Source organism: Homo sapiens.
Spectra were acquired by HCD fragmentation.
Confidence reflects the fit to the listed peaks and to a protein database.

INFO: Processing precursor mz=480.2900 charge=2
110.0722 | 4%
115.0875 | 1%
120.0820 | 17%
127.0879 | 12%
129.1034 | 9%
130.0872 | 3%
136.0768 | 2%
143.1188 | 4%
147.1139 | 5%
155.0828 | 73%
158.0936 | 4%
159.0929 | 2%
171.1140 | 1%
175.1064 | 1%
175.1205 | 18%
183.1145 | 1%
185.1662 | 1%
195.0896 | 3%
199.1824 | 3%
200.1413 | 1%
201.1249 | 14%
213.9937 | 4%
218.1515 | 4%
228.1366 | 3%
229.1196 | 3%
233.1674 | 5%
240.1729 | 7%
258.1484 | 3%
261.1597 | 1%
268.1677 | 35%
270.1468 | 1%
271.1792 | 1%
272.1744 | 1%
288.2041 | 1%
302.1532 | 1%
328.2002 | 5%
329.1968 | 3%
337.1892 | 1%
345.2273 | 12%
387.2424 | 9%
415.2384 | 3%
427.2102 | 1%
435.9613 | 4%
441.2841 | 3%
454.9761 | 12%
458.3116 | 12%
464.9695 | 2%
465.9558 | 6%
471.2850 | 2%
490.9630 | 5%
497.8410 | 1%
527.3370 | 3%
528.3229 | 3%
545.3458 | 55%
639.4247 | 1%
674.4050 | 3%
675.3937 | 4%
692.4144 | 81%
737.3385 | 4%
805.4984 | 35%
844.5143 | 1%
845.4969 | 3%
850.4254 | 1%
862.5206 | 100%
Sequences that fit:
1. PGLFSLGLR | 0.99
Modified residues: none; Precursor mass error: +5.7 ppm; Intensity explained: 85%; Backbone bonds with an ion: 8 of 8
Fragment assignments:
110.0722 | 4% "?"
115.0875 | 1% "?"
120.0820 | 17% "Imm-F"
127.0879 | 12% "a2"
129.1034 | 9% "?"
130.0872 | 3% "?"
136.0768 | 2% "?"
143.1188 | 4% "int. GL-CO"
147.1139 | 5% "?"
155.0828 | 73% "b2"
158.0936 | 4% "y1-NH3"
159.0929 | 2% "?"
171.1140 | 1% "int. GL"
175.1064 | 1% "?"
175.1205 | 18% "y1"
183.1145 | 1% "int. SL-H2O"
185.1662 | 1% "?"
195.0896 | 3% "?"
199.1824 | 3% "?"
200.1413 | 1% "?"
201.1249 | 14% "int. SL"
213.9937 | 4% "?"
218.1515 | 4% "?"
228.1366 | 3% "?"
229.1196 | 3% "?"
233.1674 | 5% "int. LF-CO"
240.1729 | 7% "a3"
258.1484 | 3% "int. SLG"
261.1597 | 1% "int. LF"
268.1677 | 35% "b3"
270.1468 | 1% "?"
271.1792 | 1% "y2-NH3"
272.1744 | 1% "?"
288.2041 | 1% "y2"
302.1532 | 1% "?"
328.2002 | 5% "y3-NH3"
329.1968 | 3% "?"
337.1892 | 1% "?"
345.2273 | 12% "y3"
387.2424 | 9% "a4"
415.2384 | 3% "b4"
427.2102 | 1% "?"
435.9613 | 4% "?"
441.2841 | 3% "y4-NH3"
454.9761 | 12% "?"
458.3116 | 12% "y4"
464.9695 | 2% "?"
465.9558 | 6% "?"
471.2850 | 2% "p-H2O++"
490.9630 | 5% "?"
497.8410 | 1% "?"
527.3370 | 3% "y5-H2O"
528.3229 | 3% "y5-NH3"
545.3458 | 55% "y5"
639.4247 | 1% "?"
674.4050 | 3% "y6-H2O"
675.3937 | 4% "y6-NH3"
692.4144 | 81% "y6"
737.3385 | 4% "?"
805.4984 | 35% "y7"
844.5143 | 1% "y8-H2O"
845.4969 | 3% "y8-NH3"
850.4254 | 1% "?"
862.5206 | 100% "y8"